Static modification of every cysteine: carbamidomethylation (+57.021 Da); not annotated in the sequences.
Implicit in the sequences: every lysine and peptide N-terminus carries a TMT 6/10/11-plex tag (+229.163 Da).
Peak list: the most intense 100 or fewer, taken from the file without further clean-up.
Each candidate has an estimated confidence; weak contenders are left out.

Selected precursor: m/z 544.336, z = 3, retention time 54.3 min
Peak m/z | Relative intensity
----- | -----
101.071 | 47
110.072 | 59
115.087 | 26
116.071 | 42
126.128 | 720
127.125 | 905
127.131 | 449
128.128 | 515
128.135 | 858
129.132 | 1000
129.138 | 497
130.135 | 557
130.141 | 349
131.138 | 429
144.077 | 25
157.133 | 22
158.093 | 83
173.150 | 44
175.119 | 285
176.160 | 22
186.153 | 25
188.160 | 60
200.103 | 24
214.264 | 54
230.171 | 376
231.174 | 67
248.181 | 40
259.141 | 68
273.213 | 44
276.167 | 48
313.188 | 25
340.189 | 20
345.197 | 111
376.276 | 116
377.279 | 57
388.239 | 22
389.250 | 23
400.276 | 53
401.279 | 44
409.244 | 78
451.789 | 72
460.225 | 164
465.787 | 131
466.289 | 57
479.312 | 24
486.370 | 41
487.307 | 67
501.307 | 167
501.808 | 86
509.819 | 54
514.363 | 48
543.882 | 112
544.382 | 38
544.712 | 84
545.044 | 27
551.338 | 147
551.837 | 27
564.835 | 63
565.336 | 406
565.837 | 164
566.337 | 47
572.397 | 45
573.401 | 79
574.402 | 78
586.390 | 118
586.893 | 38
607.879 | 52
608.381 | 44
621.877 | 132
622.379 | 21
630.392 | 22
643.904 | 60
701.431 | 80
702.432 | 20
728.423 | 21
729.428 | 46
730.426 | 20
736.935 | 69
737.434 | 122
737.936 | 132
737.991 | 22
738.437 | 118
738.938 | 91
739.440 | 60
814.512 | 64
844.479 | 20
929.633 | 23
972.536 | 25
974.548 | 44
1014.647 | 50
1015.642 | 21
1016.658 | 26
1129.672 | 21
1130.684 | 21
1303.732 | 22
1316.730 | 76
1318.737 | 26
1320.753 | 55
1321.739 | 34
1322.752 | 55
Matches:
- DDKLAQLITR, probability 0.99
Modified residues: only the fixed ones
Order taken from the database: none
Peak labels: 129.132 is reporter ion | 127.125 is reporter ion | 128.135 is reporter ion | 126.128 is reporter ion | 130.135 is reporter ion | 128.128 is reporter ion | 129.138 is reporter ion | 127.131 is reporter ion | 131.138 is reporter ion | 565.336 is b6^2+ | 230.171 is tag ion | 130.141 is reporter ion | 175.119 is y1 | 501.307 is b5^2+ | 460.225 is b2 | 565.837 is b6^2+ 13C | 621.877 is b7^2+ | 465.787 is b4^2+ | 586.390 is y8^2+ | 345.197 is b1 | 501.808 is b5^2+ 13C | 158.093 is y1-17 | 701.431 is y6 | 409.244 is b3^2+ | 259.141 is y2-17 | 231.174 is tag ion 13C | 814.512 is y7 | 643.904 is y9^2+ | 466.289 is b4^2+ 13C | 276.167 is y2 | 101.071 is immonium Q | 566.337 is b6^2+ 13C2 | 586.893 is y8^2+ 13C | 313.188 is int LAQ | 389.250 is y3 | 630.392 is y5 | 1130.684 is b6 13C | 622.379 is b7^2+ 13C | 1129.672 is b6 | 702.432 is y6 13C

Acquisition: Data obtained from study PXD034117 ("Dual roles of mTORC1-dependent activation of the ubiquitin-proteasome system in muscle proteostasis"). The sample originates from Mus musculus. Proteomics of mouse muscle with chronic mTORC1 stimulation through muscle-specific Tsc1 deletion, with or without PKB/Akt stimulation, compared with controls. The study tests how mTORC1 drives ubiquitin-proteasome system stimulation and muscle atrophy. The sample: material: skeletal muscle. Protease used: trypsin. The instrument used was Q Exactive HF.